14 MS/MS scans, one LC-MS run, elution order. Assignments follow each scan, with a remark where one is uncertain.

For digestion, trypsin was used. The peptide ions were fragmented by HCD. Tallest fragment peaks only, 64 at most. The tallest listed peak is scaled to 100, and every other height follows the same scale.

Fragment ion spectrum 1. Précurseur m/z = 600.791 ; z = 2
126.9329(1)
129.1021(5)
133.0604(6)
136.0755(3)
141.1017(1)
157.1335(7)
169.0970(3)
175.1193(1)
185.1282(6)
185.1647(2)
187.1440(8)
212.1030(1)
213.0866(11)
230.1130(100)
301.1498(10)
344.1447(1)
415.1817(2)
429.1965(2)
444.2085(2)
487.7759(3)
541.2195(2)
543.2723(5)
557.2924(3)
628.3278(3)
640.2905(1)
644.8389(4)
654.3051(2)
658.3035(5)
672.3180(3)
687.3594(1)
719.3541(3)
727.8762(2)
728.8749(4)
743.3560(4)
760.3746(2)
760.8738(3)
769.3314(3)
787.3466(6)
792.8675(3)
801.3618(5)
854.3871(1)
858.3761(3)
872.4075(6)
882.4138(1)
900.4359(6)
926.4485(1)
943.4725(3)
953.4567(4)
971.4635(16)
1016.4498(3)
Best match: LAEDKDEVAPN (confidence 99%)
Ion assignments: 133.0604: y1; 230.1130: y2; 301.1498: y3; 444.2085: y8²⁺; 1016.4498: y9; 185.1282: b2; 429.1965: b4; 557.2924: b5; 672.3180: b6; 801.3618: b7; 900.4359: b8; 971.4635: b9; 212.1030: y2-H2O; 213.0866: y2-NH3; 654.3051: b6-H2O; 882.4138: b8-H2O; 953.4567: b9-H2O; 157.1335: a2; 943.4725: a9; 141.1017: internal AP-CO; 169.0970: internal AP; 344.1447: internal DEV; 415.1817: internal DEVA

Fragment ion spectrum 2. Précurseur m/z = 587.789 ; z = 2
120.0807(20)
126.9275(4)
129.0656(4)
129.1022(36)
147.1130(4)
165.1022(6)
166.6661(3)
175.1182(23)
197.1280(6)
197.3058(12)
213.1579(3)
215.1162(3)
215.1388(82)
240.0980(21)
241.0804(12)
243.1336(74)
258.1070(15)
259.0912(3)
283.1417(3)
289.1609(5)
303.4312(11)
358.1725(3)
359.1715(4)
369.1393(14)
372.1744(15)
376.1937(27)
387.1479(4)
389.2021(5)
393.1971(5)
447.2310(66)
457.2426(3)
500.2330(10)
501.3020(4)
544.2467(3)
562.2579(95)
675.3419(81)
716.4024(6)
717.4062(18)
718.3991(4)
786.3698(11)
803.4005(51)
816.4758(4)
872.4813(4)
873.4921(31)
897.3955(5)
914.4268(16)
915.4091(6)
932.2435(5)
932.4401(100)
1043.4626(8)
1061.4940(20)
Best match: LEEQLDASNR (confidence 99%)
Ion assignments: 175.1182: y1; 289.1609: y2; 376.1937: y3; 447.2310: y4; 562.2579: y5; 675.3419: y6; 803.4005: y7; 932.4401: y8; 1061.4940: y9; 243.1336: b2; 372.1744: b3; 500.2330: b4; 359.1715: y3-NH3; 544.2467: y5-H2O; 786.3698: y7-NH3; 393.1971: y7-H2O²⁺; 914.4268: y8-H2O; 915.4091: y8-NH3; 1043.4626: y9-H2O; 215.1388: a2; 240.0980: internal EQ-H2O; 241.0804: internal EE-H2O; 258.1070: internal EQ; 259.0912: internal EE; 369.1393: internal EEQ-H2O; 387.1479: internal EEQ

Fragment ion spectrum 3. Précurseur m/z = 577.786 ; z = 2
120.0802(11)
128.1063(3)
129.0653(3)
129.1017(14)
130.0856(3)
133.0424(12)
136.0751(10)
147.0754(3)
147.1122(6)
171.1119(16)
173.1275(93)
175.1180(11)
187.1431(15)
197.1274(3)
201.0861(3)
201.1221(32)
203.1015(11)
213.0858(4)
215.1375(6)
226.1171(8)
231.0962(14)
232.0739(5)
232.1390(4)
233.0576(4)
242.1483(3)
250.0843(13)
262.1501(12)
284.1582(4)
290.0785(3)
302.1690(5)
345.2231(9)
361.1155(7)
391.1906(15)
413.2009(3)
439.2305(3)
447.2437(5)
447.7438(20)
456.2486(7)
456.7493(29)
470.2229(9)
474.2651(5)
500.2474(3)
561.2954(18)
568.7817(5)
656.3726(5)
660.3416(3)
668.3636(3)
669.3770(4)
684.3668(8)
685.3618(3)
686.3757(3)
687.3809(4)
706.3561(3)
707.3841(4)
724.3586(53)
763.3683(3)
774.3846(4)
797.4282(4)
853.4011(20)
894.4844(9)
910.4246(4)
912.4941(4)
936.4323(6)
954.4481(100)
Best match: TVTEYSELGR (confidence 99%)
Ion assignments: 175.1180: y1; 232.1390: y2; 345.2231: y3; 474.2651: y4; 561.2954: y5; 724.3586: y6; 853.4011: y7; 954.4481: y8; 201.1221: b2; 302.1690: b3; 936.4323: y8-H2O; 284.1582: b3-H2O; 413.2009: b4-H2O; 173.1275: a2; 568.7817: parent-H2O²⁺; 171.1119: internal LG; 203.1015: internal TE-CO; 213.0858: internal TE-H2O; 231.0962: internal TE; 136.0751: immonium Y

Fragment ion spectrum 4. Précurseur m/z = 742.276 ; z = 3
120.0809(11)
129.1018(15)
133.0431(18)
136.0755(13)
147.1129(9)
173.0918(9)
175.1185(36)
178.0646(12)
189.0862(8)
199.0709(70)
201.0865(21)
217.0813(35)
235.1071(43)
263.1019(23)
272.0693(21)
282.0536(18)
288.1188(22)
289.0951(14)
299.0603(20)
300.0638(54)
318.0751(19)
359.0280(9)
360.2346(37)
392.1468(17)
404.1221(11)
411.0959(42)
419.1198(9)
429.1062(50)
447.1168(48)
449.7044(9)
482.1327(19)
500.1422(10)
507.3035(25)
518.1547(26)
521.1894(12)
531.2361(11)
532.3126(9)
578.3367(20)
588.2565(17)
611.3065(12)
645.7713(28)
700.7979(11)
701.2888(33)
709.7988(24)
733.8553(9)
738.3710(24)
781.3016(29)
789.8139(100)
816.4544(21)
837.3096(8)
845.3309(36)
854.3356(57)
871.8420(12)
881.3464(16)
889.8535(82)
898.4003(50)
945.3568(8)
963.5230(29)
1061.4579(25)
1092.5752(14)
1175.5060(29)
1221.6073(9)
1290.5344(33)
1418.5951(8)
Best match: C(pyrocam)SSEAEC(cam)QDNYC(cam)C(cam)AFGKR (confidence 70%); anything else (confidence 30%)
Ion assignments: 175.1185: y1; 360.2346: y3; 507.3035: y4; 578.3367: y5; 738.3710: y6; 898.4003: y7; 449.7044: y7²⁺; 1061.4579: y8; 531.2361: y8²⁺; 1175.5060: y9; 588.2565: y9²⁺; 1290.5344: y10; 645.7713: y10²⁺; 1418.5951: y11; 709.7988: y11²⁺; 789.8139: y12²⁺; 854.3356: y13²⁺; 889.8535: y14²⁺; 318.0751: b3; 447.1168: b4; 518.1547: b5; 700.7979: y11-H2O²⁺; 701.2888: y11-NH3²⁺; 781.3016: y12-NH3²⁺; 845.3309: y13-H2O²⁺; 881.3464: y14-NH3²⁺; 300.0638: b3-H2O; 429.1062: b4-H2O; 500.1422: b5-H2O; 419.1198: a4; 173.0918: internal EA-CO; 189.0862: internal SE-CO; 199.0709: internal SE-H2O; 201.0865: internal EA; 217.0813: internal SE; 288.1188: internal SEA; 289.0951: internal C(cam)Q; 404.1221: internal C(cam)QD; 120.0809: immonium F; 133.0431: immonium C(cam); 136.0755: immonium Y

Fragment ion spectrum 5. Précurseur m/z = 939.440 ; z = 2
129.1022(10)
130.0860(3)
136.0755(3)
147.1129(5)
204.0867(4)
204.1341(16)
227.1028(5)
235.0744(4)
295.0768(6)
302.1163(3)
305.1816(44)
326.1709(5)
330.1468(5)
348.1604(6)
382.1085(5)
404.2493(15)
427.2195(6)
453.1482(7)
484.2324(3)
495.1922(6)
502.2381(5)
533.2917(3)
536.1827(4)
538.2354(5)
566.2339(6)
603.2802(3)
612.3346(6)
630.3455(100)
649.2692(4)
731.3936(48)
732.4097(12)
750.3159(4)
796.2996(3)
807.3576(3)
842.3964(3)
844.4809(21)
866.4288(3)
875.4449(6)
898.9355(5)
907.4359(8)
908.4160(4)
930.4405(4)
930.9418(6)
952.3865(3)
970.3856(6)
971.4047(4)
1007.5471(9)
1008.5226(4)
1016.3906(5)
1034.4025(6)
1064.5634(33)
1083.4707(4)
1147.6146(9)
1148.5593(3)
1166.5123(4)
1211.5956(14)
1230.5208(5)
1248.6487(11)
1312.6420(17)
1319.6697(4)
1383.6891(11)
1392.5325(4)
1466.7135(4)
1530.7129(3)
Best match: ISMM(diox)ATM(ox)GYITPEVTGK (confidence 70%); ISM(diox)MATM(ox)GYITPEVTGK (confidence 20%)
Localization is not certain.
Ion assignments (best match): 147.1129: y1; 204.1341: y2; 305.1816: y3; 404.2493: y4; 533.2917: y5; 630.3455: y6; 731.3936: y7; 844.4809: y8; 1007.5471: y9; 1064.5634: y10; 1211.5956: y11; 1312.6420: y12; 1383.6891: y13; 495.1922: b4; 566.2339: b5; 1034.4025: b9; 129.1022: y1-H2O; 130.0860: y1-NH3; 612.3346: y6-H2O; 1248.6487: y12-CH4SO; 649.2692: b6-H2O; 750.3159: b7-CH4SO; 796.2996: b7-H2O; 1016.3906: b9-H2O; 1230.5208: b11-H2O; 538.2354: a5; 907.4359: parent-CH4SO²⁺; 930.4405: parent-H2O²⁺; 227.1028: internal PE; 235.0744: internal M(diox)A; 295.0768: internal MM(diox); 326.1709: internal PEV; 382.1085: internal SMM(diox); 427.2195: internal TPEV; 453.1482: internal SMM(diox)A; 136.0755: immonium Y; 930.9418: parent-H2O²⁺ iso1

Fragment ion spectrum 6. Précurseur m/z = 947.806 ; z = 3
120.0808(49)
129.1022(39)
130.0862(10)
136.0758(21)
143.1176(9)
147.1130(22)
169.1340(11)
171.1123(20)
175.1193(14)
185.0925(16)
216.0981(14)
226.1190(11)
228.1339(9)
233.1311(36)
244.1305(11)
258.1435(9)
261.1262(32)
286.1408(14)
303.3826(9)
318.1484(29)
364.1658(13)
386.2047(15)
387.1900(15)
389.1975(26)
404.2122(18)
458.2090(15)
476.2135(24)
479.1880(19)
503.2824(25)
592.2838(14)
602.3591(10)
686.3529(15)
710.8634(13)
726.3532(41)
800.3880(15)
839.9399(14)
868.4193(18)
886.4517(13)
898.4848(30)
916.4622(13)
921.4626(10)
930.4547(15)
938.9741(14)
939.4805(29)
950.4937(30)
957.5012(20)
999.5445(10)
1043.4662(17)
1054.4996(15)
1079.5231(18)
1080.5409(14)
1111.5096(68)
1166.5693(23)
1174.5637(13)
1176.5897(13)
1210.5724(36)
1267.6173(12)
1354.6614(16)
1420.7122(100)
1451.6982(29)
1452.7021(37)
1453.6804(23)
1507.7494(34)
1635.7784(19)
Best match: AVVNSSQSLAIGDFPSTSEGYQVVQEK selected as M+1 (confidence 98%)
Ion assignments: 147.1130: y1; 404.2122: y3; 503.2824: y4; 602.3591: y5; 950.4937: y8; 1079.5231: y9; 1166.5693: y10; 1267.6173: y11; 1354.6614: y12; 1451.6982: y13; 726.3532: y13²⁺; 171.1123: b2; 686.3529: b7; 886.4517: b9; 957.5012: b10; 129.1022: y1-H2O; 130.0862: y1-NH3; 258.1435: y2-H2O; 386.2047: y3-H2O; 387.1900: y3-NH3; 939.4805: b10-H2O; 143.1176: a2; 286.1408: internal IGD; 120.0808: immonium F; 136.0758: immonium Y; 1452.7021: y13 iso1

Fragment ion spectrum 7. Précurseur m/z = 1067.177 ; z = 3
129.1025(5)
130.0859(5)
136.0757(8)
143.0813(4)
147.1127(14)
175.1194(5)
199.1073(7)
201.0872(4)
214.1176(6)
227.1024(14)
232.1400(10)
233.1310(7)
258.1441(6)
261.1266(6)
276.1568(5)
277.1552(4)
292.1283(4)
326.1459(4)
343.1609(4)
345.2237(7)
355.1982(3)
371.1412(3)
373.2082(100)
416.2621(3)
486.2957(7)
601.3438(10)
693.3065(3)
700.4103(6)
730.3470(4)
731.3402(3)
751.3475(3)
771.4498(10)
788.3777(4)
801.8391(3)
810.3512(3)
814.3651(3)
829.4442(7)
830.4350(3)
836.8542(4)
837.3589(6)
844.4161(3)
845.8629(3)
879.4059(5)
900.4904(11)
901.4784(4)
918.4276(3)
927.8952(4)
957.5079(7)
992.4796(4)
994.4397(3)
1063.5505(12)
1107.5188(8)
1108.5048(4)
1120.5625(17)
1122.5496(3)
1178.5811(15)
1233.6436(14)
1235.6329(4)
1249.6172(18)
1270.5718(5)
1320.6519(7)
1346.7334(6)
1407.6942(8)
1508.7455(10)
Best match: MISM(diox)KQQDLYDM(ox)SAYILYQNQTIPEK (confidence 55%); M(diox)ISMKQQDLYDM(ox)SAYILYQNQTIPEK (confidence 30%); anything else (confidence 15%)
Localization is not certain.
Ion assignments (best match): 147.1127: y1; 276.1568: y2; 373.2082: y3; 486.2957: y4; 829.4442: y7; 957.5079: y8; 1120.5625: y9; 1233.6436: y10; 1346.7334: y11; 751.3475: b6; 879.4059: b7; 994.4397: b8; 1107.5188: b9; 1270.5718: b10; 693.3065: b11²⁺; 810.3512: b13²⁺; 845.8629: b14²⁺; 129.1025: y1-H2O; 130.0859: y1-NH3; 258.1441: y2-H2O; 355.1982: y3-H2O; 801.8391: b13-NH3²⁺; 836.8542: b14-H2O²⁺; 837.3589: b14-NH3²⁺; 199.1073: internal PE-CO; 227.1024: internal PE; 277.1552: internal LY; 292.1283: internal YQ; 136.0757: immonium Y

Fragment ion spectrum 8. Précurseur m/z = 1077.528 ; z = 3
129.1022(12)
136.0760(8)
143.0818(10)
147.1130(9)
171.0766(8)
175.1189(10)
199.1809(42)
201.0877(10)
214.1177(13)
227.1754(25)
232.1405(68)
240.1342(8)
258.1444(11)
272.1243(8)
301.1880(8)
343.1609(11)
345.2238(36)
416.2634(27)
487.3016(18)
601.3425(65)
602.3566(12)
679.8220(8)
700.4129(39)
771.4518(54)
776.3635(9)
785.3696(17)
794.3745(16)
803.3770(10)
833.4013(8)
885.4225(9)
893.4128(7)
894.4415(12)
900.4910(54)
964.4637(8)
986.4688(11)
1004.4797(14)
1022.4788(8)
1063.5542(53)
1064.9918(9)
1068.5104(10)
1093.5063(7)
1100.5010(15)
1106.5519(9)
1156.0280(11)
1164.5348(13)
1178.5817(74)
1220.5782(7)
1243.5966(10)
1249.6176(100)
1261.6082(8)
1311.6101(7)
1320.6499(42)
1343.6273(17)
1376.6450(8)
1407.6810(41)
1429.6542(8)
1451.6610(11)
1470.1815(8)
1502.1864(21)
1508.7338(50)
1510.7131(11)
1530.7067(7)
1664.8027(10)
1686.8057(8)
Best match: unidentified

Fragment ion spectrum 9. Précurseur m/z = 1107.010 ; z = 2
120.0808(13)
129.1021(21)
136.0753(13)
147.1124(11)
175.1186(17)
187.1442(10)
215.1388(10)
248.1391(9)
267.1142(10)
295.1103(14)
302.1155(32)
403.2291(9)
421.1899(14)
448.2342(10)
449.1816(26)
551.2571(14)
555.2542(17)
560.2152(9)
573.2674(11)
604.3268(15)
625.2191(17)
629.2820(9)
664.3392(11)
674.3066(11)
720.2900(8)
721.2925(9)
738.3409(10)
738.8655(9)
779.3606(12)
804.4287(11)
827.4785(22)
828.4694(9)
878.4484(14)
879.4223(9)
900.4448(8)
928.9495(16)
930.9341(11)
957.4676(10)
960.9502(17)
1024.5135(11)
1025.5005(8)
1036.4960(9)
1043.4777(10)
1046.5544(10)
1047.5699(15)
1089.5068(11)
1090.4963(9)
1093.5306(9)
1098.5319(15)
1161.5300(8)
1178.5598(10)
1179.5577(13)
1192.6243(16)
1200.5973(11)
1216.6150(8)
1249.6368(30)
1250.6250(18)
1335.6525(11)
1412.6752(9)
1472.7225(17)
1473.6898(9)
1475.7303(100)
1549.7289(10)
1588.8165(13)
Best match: M(ox)FNTDLPEGPAGYTVGVLC(cam)R (confidence 90%)
Ion assignments: 175.1186: y1; 448.2342: y3; 604.3268: y5; 804.4287: y7; 1024.5135: y9; 1192.6243: y11; 1249.6368: y12; 1475.7303: y14; 1588.8165: y15; 295.1103: b2; 625.2191: b5; 721.2925: b6-NH3; 267.1142: a2; 120.0808: immonium F; 136.0753: immonium Y

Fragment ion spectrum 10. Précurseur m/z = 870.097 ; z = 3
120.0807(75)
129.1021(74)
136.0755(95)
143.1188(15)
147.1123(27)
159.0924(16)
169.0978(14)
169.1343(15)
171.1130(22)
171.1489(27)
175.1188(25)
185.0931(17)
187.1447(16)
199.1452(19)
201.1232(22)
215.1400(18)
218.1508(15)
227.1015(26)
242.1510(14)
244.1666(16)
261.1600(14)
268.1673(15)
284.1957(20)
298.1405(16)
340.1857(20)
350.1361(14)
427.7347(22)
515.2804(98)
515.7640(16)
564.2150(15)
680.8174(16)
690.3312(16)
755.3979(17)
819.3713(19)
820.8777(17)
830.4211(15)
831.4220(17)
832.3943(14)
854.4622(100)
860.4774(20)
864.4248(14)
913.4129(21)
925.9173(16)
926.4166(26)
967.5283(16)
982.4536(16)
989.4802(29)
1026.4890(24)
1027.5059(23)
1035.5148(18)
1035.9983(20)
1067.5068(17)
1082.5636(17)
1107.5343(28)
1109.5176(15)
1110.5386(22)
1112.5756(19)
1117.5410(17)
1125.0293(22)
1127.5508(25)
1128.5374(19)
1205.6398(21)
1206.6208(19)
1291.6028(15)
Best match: LPGYHESEITYSFDLPEIPAEAK selected as M+2 (confidence 90%)
Ion assignments: 147.1123: y1; 218.1508: y2; 515.2804: y5; 854.4622: y8; 427.7347: y8²⁺; 967.5283: y9; 1082.5636: y10; 268.1673: b3; 913.4129: b8; 1026.4890: b9; 1127.5508: b10; 129.1021: y1-H2O; 201.1232: y2-NH3; 1109.5176: b10-H2O; 298.1405: internal PAE; 340.1857: internal LPE; 350.1361: internal SFD; 120.0807: immonium F; 136.0755: immonium Y

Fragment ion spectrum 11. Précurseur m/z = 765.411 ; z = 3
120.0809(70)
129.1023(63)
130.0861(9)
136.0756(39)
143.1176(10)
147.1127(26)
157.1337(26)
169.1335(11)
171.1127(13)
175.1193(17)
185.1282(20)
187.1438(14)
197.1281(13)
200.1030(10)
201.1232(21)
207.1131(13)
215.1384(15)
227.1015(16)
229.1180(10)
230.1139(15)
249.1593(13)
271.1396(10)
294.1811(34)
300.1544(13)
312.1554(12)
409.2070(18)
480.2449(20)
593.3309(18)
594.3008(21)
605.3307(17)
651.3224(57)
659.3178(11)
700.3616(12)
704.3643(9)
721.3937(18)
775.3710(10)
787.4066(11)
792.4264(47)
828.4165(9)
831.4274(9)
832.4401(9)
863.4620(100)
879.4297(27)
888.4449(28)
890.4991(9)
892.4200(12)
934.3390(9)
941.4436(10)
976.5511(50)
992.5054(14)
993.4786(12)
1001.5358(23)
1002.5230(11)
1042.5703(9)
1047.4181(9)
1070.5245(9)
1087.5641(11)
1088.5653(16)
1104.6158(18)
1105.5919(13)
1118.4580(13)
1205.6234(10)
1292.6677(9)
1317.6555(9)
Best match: ITKFDPEGLSTQIAAQIADFK selected as M+1 (confidence 99%)
Ion assignments: 147.1127: y1; 294.1811: y2; 409.2070: y3; 480.2449: y4; 593.3309: y5; 721.3937: y6; 792.4264: y7; 863.4620: y8; 976.5511: y9; 1104.6158: y10; 1292.6677: y12; 215.1384: b2; 605.3307: b5; 831.4274: b7; 888.4449: b8; 1001.5358: b9; 1088.5653: b10; 1317.6555: b12; 129.1023: y1-H2O; 130.0861: y1-NH3; 704.3643: y6-NH3; 1087.5641: y10-NH3; 787.4066: y15-H2O²⁺; 197.1281: b2-H2O; 187.1438: a2; 143.1176: internal GL-CO; 157.1337: internal IA-CO; 171.1127: internal GL; 185.1282: internal IA; 200.1030: internal AQ; 201.1232: internal LS; 227.1015: internal PE; 230.1139: internal TQ; 271.1396: internal AAQ; 300.1544: internal EGL; 120.0809: immonium F

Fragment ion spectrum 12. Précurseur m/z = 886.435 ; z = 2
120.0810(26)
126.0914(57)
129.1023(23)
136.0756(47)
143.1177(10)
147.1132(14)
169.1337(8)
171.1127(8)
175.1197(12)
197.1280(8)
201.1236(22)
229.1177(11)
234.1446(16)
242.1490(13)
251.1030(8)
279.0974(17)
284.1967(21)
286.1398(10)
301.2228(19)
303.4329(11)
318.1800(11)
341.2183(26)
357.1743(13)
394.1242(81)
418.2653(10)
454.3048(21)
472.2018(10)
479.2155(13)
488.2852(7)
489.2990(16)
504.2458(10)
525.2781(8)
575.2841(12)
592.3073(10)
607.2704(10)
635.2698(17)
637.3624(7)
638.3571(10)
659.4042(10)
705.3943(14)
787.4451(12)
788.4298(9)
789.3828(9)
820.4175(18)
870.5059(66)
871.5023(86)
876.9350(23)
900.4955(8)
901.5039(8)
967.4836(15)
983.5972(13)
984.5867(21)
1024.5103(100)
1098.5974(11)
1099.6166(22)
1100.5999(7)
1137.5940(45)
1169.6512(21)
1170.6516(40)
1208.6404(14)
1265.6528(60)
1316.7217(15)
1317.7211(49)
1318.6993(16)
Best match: YDDIGAIGFDLW(diox)QVK (confidence 85%); anything else (confidence 15%)
Ion assignments: 147.1132: y1; 592.3073: y4; 705.3943: y5; 820.4175: y6; 967.4836: y7; 1024.5103: y8; 1137.5940: y9; 1208.6404: y10; 1265.6528: y11; 279.0974: b2; 394.1242: b3; 635.2698: b6; 129.1023: y1-H2O; 575.2841: y4-NH3; 504.2458: y8-NH3²⁺; 251.1030: a2; 607.2704: a6; 242.1490: internal IGA; 286.1398: internal DIG; 318.1800: internal IGF; 357.1743: internal DIGA; 120.0810: immonium F; 136.0756: immonium Y

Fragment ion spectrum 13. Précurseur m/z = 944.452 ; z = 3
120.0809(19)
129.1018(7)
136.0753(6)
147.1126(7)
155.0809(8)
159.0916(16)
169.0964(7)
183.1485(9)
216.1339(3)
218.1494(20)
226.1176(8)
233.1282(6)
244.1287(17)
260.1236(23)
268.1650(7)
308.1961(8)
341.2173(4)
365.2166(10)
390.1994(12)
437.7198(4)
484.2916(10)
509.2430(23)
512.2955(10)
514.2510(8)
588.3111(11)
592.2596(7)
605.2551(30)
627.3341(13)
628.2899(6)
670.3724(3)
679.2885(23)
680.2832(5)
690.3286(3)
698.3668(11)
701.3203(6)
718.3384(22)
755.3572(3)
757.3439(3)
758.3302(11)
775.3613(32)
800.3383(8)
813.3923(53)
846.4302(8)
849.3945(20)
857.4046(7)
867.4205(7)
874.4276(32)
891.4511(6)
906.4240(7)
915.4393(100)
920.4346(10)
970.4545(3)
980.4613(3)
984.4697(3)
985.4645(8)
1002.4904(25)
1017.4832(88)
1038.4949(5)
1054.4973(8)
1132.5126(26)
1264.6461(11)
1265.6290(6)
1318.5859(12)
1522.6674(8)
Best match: AFE(me)NELGVQPPLGFWDPAGLSSDGDAK (confidence 35%); AFENE(me)LGVQPPLGFWDPAGLSSDGDAK (confidence 35%); anything else (confidence 30%)
Localization is not certain.
Ion assignments (best match): 147.1126: y1; 218.1494: y2; 390.1994: y4; 592.2596: y6; 679.2885: y7; 849.3945: y9; 920.4346: y10; 1017.4832: y11; 509.2430: y11²⁺; 1132.5126: y12; 1318.5859: y13; 1522.6674: y15; 915.4393: y18²⁺; 605.2551: b5; 718.3384: b6; 775.3613: b7; 874.4276: b8; 1002.4904: b9; 129.1018: y1-H2O; 906.4240: y18-H2O²⁺; 970.4545: y19-H2O²⁺; 701.3203: b6-NH3; 757.3439: b7-H2O; 758.3302: b7-NH3; 857.4046: b8-NH3; 984.4697: b9-H2O; 985.4645: b9-NH3; 846.4302: a8; 169.0964: internal PA; 226.1176: internal QP; 268.1650: internal PLG; 308.1961: internal PPL; 365.2166: internal PPLG; 698.3668: internal PPLGFW; 120.0809: immonium F; 159.0916: immonium W

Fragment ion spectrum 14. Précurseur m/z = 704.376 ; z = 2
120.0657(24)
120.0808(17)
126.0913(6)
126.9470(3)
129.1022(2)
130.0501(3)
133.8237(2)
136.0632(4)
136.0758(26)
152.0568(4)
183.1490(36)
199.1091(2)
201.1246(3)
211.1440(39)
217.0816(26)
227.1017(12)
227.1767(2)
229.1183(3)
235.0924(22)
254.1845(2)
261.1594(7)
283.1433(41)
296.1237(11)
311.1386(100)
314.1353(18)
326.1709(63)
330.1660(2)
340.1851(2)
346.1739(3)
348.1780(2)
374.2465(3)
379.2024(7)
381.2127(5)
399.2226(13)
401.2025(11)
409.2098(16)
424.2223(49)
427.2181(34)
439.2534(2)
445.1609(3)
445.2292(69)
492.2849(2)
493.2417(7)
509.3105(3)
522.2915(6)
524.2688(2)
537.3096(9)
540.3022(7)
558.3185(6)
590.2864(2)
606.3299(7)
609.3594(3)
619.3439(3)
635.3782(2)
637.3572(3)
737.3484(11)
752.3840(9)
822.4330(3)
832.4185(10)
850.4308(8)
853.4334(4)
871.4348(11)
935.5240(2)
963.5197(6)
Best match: YFILPESLPLDT (confidence 99%)
Ion assignments: 120.0657: y1; 235.0924: y2; 348.1780: y3; 445.2292: y4; 558.3185: y5; 871.4348: y8; 311.1386: b2; 424.2223: b3; 537.3096: b4; 850.4308: b7; 963.5197: b8; 217.0816: y2-H2O; 330.1660: y3-H2O; 427.2181: y4-H2O; 540.3022: y5-H2O; 853.4334: y8-H2O; 832.4185: b7-H2O; 283.1433: a2; 509.3105: a4; 935.5240: a8; 183.1490: internal LP-CO; 199.1091: internal PE-CO; 201.1246: internal SL; 211.1440: internal LP; 227.1017: internal PE; 227.1767: internal IL; 229.1183: internal LD; 261.1594: internal FI; 296.1237: internal PES-H2O; 314.1353: internal PES; 326.1709: internal PLD; 340.1851: internal LPE; 374.2465: internal FIL; 439.2534: internal LPLD; 524.2688: internal PESLP; 637.3572: internal PESLPL; 120.0808: immonium F; 136.0758: immonium Y